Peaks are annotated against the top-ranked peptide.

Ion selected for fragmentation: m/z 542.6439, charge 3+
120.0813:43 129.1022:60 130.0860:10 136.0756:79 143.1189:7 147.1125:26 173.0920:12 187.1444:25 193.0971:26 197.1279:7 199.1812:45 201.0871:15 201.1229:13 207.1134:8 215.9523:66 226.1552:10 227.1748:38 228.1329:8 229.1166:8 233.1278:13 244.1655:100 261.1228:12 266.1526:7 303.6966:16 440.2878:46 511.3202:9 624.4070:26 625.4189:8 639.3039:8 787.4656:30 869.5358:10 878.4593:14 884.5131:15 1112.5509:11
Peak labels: 147.1125: y1 +K, 244.1655: y2 +P, 440.2878: y4 +PV, 511.3202: y5 +A, 624.4070: y6 +L, 787.4656: y7 +Y, 884.5131: y8 +P, 227.1748: b2 +IL, 129.1022: y1-H2O, 130.0860: y1-NH3, 226.1552: y2-H2O, 199.1812: a2, 197.1279: int PV, 201.1229: int VE-CO, 229.1166: int VE, 233.1278: int PY-CO, 261.1228: int PY, 136.0756: imm. Y
Candidates, best first:
1. ILVETDAPYLAPVPK [high, 99%]
Modifications: none
Calculated monoisotopic mass: 1624.9076 Da
Share of listed intensity explained: 66%
From protein: TatD family hydrolase (IGS65_006160, A0AAX1K0P8)
Species: Streptococcus mutans
Order not shown by the fragments: V3-A7, P12-V13

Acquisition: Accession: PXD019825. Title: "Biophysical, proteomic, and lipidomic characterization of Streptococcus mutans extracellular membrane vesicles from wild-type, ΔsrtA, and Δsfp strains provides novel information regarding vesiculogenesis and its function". Organism: Streptococcus mutans serotype C. The sample: material: cytoplasmic membrane; medium: Terleckyj defined medium; genotype: srtA deletion. Digestion of the proteins employed trypsin. The mass spectrometer used for acquisition was Q Exactive HF.